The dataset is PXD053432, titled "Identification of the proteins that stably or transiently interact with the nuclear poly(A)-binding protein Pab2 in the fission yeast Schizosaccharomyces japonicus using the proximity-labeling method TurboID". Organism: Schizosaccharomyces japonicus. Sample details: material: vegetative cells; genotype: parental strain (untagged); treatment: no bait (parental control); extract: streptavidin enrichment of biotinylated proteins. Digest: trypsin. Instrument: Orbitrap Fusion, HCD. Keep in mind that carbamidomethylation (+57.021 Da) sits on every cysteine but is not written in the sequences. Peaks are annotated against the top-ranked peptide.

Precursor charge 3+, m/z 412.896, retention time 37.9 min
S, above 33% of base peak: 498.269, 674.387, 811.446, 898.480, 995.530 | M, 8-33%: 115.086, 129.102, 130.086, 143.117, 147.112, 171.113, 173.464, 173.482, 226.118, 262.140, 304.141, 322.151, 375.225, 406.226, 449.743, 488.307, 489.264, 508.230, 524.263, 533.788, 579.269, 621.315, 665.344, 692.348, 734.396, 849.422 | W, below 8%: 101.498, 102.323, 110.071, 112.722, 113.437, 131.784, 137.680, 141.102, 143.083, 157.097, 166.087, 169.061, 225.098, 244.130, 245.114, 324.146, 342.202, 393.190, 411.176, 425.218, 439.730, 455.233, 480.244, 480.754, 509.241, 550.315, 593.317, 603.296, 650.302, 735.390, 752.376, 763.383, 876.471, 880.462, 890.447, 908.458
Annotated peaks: y1 147.112 | y2 262.140 | y3 375.225 | y4 488.307 | y5 674.387 | y6 811.446 | y6++ 406.226 | y7 898.480 | y7++ 449.743 | y8 995.530 | y8++ 498.269 | y9++ 533.788 | b2 171.113 | y1-H2O 129.102 | y1-NH3 130.086 | y2-H2O 244.130 | y2-NH3 245.114 | y7-H2O 880.462 | y8-H2O++ 489.264 | a2 143.117 | internal AA-CO 115.086 | internal AA 143.083 | internal SH 225.098 | internal PSH-H2O 304.141 | internal PSH 322.151 | internal HW 324.146 | internal LLD 342.202 | internal APSH 393.190 | internal SHW 411.176 | internal PSHW 508.230 | internal SHWL 524.263 | internal HWLL 550.315 | internal PSHWL 621.315 | internal PSHWLL 734.396 | imm H 110.071
ID: VAAPSHWLLDK (high)
Modified residues: none
Molecular formula: C58H89N15O15
Matched intensity: 76%
Bond coverage: 9 of 10
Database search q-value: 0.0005
Observed mass: 1235.666 Da
Order not shown by the fragments: V1-A2